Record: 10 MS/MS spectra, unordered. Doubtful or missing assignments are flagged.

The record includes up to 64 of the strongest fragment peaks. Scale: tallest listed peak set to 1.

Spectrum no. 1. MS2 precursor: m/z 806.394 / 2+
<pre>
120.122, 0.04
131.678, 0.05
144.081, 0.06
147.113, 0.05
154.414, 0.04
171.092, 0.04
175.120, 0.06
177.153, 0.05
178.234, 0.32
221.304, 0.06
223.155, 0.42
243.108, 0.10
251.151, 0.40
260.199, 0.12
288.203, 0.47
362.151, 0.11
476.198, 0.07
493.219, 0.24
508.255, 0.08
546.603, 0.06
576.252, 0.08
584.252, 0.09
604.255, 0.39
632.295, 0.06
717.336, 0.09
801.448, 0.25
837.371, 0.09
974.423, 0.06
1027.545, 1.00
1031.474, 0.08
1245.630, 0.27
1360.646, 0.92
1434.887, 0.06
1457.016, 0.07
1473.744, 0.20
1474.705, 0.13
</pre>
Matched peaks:
* 175.120 = y1+
* 223.155 = a2+
* 251.151 = b2+
* 288.203 = y2+
* 584.252 = b5+
* 801.448 = y7+
* 1027.545 = y9+
* 1245.630 = y11+
* 1360.646 = y12+
What it could be: {"HLDSMPEPLSTDIR selected as M+1": "99%"}
Formula: C68H111N19O24S
Explained intensity: 58%
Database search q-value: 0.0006
Protein match: Uncharacterized protein LOC113505506 (LOC113505506, A0A7E5WTC1)
Location: 669-682
Observed mass: 1610.773 Da (M+1 peak)
Order not shown by the fragments: H1-L2, S4-M5, P6-E7, P8-D12

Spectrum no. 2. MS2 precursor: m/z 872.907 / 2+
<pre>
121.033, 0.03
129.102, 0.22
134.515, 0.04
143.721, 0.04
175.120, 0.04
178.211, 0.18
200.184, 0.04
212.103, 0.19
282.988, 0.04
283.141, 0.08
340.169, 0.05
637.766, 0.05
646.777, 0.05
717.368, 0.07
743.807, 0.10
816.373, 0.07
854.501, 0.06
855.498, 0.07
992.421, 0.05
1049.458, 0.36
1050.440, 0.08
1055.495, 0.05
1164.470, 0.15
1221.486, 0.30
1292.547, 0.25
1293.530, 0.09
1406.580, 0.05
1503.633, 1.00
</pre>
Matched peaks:
* 175.120 = y1+
* 212.103 = int. PN
* 283.141 = int. PNA
* 340.169 = b7-NH3++
* 637.766 = y11-H2O++
* 646.777 = y11++
* 717.368 = y5+
* 743.807 = y13-NH3++
* 816.373 = y14++
* 992.421 = y7+
* 1049.458 = y8+
* 1164.470 = y9+
* 1221.486 = y10+
* 1292.547 = y11+
* 1406.580 = y12+
* 1503.633 = y13+
What it could be: {"LKPNAGN(+0.98)GC(+57.02)DLEHYR": "98%"}
Formula: C73H113N23O25S
Explained intensity: 75%
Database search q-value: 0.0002
Protein match: Nuclear migration protein nudC (LOC113494922, A0A7E5VLS0)
Location: 157-171
Observed mass: 1743.799 Da
Order not shown by the fragments: C9-D10, L11-Y14

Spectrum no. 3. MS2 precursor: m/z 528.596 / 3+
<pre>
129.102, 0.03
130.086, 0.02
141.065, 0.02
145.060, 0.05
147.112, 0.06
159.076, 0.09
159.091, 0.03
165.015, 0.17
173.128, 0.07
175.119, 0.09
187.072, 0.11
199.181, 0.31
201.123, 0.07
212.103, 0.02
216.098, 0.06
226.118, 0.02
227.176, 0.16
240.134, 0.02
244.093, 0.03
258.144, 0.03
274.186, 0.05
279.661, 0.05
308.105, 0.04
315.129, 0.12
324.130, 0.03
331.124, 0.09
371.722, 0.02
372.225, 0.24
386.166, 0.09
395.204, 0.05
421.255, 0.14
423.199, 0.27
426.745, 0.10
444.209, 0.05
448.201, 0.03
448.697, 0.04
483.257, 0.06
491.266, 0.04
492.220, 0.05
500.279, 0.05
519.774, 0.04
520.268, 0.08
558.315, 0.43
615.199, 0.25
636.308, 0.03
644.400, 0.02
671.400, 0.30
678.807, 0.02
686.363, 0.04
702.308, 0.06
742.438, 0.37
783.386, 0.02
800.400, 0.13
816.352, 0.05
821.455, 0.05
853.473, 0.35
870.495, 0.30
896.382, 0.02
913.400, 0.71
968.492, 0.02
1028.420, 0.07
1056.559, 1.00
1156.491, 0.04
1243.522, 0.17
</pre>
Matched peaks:
* 129.102 = y1-H2O+
* 130.086 = y1-NH3+
* 147.112 = y1+
* 199.181 = a2+
* 216.098 = int. SGA
* 227.176 = b2+
* 240.134 = int. LSG-H2O
* 244.093 = int. GAD
* 258.144 = int. LSG
* 331.124 = int. SGAD
* 386.166 = int. PNSS
* 395.204 = y3-H2O+
* 448.201 = y8-H2O++
* 448.697 = y8-NH3++
* 678.807 = y13++
* 702.308 = y6+
* 816.352 = y7+
* 896.382 = y8-NH3+
* 913.400 = y8+
* 1028.420 = y9+
* 1156.491 = y11+
* 1243.522 = y12+
What it could be: {"LLLSGADPNSSDEHK selected as M+1": "99%"}
Formula: C66H107N19O26
Explained intensity: 28%
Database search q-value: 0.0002
Observed mass: 1582.766 Da (M+1 peak)
Order not shown by the fragments: G5-A6, S10-H14

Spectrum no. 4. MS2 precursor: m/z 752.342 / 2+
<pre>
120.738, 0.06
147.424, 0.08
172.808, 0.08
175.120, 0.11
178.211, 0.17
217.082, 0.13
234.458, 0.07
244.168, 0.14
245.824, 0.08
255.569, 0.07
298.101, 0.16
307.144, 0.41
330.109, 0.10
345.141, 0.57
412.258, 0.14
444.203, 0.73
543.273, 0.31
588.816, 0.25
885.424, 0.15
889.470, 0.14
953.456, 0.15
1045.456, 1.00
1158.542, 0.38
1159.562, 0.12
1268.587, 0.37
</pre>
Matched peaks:
* 217.082 = b2+
* 307.144 = y2+
* 345.141 = b3+
* 444.203 = y3+
* 543.273 = y4+
* 885.424 = y7+
* 1045.456 = y8+
* 1158.542 = y9+
* 1268.587 = y10-H2O+
What it could be: {"TDQLC(+57.02)DNIVHC(+57.02)K selected as M+1": "99%"}
Formula: C60H99N19O22S2
Explained intensity: 68%
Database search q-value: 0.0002
Protein match: Sortilin-related receptor (LOC113495973, A0A7E5VR08)
Location: 1605-1616
Observed mass: 1502.669 Da (M+1 peak)
Order not shown by the fragments: T1-D2, D6-I8, C11-K12

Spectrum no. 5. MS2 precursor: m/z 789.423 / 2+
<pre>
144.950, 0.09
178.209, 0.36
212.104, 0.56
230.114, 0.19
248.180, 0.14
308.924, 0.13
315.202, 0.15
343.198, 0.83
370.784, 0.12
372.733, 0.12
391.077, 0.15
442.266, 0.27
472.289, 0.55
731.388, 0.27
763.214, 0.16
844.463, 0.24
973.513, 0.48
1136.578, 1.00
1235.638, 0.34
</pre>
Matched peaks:
* 212.104 = b2-H2O+
* 230.114 = b2+
* 315.202 = a3+
* 343.198 = b3+
* 442.266 = b4+
* 472.289 = y4+
* 731.388 = y6+
* 973.513 = y8+
* 1136.578 = y9+
* 1235.638 = y10+
What it could be: {"(+43.01)-SVIVYELMQPTVR": "90%"}
Formula: C70H116N18O21S
Explained intensity: 75%
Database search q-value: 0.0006
Observed mass: 1576.831 Da
Order not shown by the fragments: S1-V2, E6-L7, M8-Q9, P10-R13

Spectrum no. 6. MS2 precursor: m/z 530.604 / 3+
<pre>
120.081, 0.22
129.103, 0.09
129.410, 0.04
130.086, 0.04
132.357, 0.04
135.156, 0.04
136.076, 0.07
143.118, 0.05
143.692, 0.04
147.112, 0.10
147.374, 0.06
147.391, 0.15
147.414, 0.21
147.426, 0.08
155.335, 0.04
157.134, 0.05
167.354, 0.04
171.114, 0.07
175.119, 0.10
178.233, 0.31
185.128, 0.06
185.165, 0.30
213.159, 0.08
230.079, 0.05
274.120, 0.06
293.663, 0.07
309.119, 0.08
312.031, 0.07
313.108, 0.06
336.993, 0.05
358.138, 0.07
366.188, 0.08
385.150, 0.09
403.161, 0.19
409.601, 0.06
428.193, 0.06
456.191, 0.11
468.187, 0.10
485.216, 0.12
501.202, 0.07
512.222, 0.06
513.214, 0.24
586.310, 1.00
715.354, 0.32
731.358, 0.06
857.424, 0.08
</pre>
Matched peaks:
* 175.119 = y1+
* 185.165 = a2+
* 213.159 = b2+
* 293.663 = y4++
* 586.310 = y4+
* 715.354 = y5+
* 731.358 = b6+
* 857.424 = y7+
What it could be: {"VIEELM(+15.99)AAEPQWR selected as M+2": "45%", "none of these": "55%"}
Observed mass: 1588.790 Da (M+2 peak)

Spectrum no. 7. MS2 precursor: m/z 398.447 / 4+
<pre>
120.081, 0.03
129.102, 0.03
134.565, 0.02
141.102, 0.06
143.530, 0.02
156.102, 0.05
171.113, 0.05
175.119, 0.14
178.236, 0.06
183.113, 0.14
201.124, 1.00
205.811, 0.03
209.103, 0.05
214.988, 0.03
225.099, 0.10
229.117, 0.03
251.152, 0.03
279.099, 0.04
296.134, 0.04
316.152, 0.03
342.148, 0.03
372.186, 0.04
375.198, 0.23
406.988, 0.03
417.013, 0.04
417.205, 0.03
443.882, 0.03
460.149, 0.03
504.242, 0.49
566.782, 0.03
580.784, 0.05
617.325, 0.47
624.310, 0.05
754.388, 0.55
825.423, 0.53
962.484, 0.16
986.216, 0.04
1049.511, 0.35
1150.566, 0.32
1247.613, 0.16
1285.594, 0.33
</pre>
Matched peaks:
* 175.119 = y1+
* 201.124 = a2+
* 209.103 = int. HA
* 225.099 = int. SH
* 229.117 = b2+
* 251.152 = int. HL
* 296.134 = int. SHA
* 375.198 = y3+
* 504.242 = y4+
* 566.782 = y10-H2O++
* 617.325 = y5+
* 624.310 = y11++
* 754.388 = y6+
* 825.423 = y7+
* 962.484 = y8+
* 1049.511 = y9+
* 1150.566 = y10+
* 1247.613 = y11+
What it could be: {"DLNPTSHAHLEAER selected as M+1": "99%"}
Formula: C66H104N22O24
Explained intensity: 79%
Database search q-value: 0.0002
Observed mass: 1589.759 Da (M+1 peak)
Order not shown by the fragments: D1-L2, A12-E13

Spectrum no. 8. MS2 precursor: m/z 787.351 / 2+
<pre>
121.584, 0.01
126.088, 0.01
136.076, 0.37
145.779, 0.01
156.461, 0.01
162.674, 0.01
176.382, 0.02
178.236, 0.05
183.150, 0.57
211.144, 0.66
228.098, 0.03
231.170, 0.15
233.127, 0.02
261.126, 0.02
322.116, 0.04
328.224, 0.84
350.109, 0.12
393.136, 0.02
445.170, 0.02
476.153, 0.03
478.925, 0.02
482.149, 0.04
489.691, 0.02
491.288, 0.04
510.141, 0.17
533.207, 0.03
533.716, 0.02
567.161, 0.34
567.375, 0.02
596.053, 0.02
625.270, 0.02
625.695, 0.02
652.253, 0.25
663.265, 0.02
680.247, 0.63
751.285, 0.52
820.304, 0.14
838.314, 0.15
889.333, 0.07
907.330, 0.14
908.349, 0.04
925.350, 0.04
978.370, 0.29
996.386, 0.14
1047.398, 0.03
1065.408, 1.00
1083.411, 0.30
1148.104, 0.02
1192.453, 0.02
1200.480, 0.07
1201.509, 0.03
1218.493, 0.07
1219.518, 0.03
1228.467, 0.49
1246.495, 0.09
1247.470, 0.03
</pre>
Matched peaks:
* 136.076 = imm(Y)
* 183.150 = int. PL-CO
* 211.144 = int. PL
* 231.170 = y2+
* 233.127 = int. YP-CO
* 261.126 = int. YP
* 322.116 = a3+
* 328.224 = y3+
* 350.109 = b3+
* 482.149 = a4+
* 489.691 = b10-H2O++
* 491.288 = y4+
* 510.141 = b4+
* 533.207 = b11-H2O++
* 567.161 = b5+
* 652.253 = a6+
* 663.265 = b13-H2O++
* 680.247 = b6+
* 751.285 = b7+
* 820.304 = b8-H2O+
* 838.314 = b8+
* 907.330 = b9-H2O+
* 925.350 = b9+
* 978.370 = b10-H2O+
* 996.386 = b10+
* 1065.408 = b11-H2O+
* 1083.411 = b11+
* 1218.493 = a12+
* 1228.467 = b12-H2O+
* 1246.495 = b12+
What it could be: {"DN(-17.03)HC(+57.02)GIASSASYPLV": "70%", "none of these": "30%"}
Observed mass: 1572.687 Da

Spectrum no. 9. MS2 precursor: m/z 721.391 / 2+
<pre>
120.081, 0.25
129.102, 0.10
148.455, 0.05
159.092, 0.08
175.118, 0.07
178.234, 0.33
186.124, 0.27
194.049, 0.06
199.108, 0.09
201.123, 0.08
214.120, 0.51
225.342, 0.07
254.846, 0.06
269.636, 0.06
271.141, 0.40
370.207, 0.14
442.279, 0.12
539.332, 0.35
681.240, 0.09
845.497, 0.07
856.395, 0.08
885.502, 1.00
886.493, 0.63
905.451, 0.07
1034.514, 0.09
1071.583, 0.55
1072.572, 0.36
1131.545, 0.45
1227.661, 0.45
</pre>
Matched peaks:
* 159.092 = imm(W)
* 175.118 = y1+
* 186.124 = a2+
* 214.120 = b2+
* 271.141 = b3+
* 370.207 = b4+
* 885.502 = y9+
* 1071.583 = y10+
* 1227.661 = y12+
What it could be: {"NVGVWPVGIVGGMR selected as M+1": "70%", "none of these": "30%"}
Observed mass: 1440.767 Da (M+1 peak)

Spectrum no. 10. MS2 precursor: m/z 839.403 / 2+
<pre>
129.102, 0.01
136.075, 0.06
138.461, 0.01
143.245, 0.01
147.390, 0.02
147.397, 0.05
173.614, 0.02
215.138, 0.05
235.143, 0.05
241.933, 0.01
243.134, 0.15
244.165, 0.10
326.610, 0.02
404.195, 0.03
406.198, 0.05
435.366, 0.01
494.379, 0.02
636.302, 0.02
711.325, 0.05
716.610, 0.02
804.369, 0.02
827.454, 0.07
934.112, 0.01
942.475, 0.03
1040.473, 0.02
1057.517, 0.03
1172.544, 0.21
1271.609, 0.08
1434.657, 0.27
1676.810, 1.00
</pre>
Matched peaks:
* 129.102 = y1-H2O+
* 136.075 = imm(Y)
* 215.138 = a2+
* 243.134 = b2+
* 244.165 = y2+
* 404.195 = y3+
* 406.198 = b3+
* 636.302 = y11++
* 827.454 = y7+
* 942.475 = y8+
* 1040.473 = y9-NH3+
* 1057.517 = y9+
* 1172.544 = y10+
* 1271.609 = y11+
* 1434.657 = y12+
What it could be: {"LEYVDDDGRPLC(+57.02)PK selected as M+1": "99%"}
Formula: C72H113N19O25S
Explained intensity: 47%
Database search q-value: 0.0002
Observed mass: 1676.791 Da (M+1 peak)
Order not shown by the fragments: L1-E2, G8-L11, P13-K14

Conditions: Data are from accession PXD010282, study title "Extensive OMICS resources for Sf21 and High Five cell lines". The study's record names Spodoptera frugiperda and Trichoplusia ni. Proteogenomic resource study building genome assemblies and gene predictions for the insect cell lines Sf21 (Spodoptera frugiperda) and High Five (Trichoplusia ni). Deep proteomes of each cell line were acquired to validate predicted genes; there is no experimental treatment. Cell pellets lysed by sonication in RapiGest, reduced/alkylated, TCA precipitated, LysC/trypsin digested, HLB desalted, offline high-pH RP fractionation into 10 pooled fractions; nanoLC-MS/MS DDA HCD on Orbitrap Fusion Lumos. The protein sample was treated with trypsin for digestion. Where isotope peaks gave a fragment's charge, it was converted to its singly charged m/z.